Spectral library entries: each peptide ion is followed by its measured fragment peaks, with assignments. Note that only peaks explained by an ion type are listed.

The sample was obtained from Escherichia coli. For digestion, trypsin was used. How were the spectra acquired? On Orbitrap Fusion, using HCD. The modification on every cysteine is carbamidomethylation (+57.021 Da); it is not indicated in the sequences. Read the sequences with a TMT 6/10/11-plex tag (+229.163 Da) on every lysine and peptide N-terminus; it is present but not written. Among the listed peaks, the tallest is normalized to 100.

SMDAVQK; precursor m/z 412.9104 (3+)
[244.161,5%] "y2-17^2+"
[289.214,1%] "a1"
[317.208,8%] "b1"
[359.255,1%] "y1-17"
[376.282,43%] "y1"
[420.254,3%] "a2"
[448.249,6%] "b2"
[486.330,4%] "y2-18"
[487.314,20%] "y2-17"
[504.340,33%] "y2"
[563.275,100%] "b3"
[603.409,2%] "y3"
[606.318,7%] "a4"
[634.313,27%] "b4"
[705.388,2%] "a5"
[733.381,1%] "b5"
[920.504,3%] "y6"
How sure: almost certain